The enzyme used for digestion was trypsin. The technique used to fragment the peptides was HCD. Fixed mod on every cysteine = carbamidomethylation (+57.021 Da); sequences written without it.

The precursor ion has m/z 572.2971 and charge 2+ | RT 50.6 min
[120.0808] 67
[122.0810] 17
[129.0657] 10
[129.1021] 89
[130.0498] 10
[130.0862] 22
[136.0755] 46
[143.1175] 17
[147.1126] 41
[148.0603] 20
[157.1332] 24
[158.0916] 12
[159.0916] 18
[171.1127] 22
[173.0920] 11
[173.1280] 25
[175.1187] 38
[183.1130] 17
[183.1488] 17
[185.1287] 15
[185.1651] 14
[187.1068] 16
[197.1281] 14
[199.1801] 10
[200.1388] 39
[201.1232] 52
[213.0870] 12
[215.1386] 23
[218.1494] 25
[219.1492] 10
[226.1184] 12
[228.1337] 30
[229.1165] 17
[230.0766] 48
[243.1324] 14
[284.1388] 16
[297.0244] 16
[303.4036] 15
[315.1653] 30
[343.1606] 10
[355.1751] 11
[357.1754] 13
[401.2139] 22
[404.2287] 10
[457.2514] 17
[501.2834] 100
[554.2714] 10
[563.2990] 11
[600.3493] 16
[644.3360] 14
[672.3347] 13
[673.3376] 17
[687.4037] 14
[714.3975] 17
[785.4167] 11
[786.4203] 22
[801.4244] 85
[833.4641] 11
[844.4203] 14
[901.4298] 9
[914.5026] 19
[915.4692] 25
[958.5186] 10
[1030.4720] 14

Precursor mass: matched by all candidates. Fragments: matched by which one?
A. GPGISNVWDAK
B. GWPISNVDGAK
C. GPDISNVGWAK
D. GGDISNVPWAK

Choose D, GGDISNVPWAK.

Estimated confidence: firm
Assignments: 129.1021 = y1-H2O, 130.0862 = y1-NH3, 147.1126 = y1, 159.0916 = immonium W, 200.1388 = y2-H2O, 201.1232 = y2-NH3, 218.1494 = y2, 230.0766 = b3, 315.1653 = a4, 343.1606 = b4, 355.1751 = int. PWA, 401.2139 = y7^2, 404.2287 = y3, 501.2834 = y4, 600.3493 = y5, 714.3975 = y6, 801.4244 = y7, 914.5026 = y8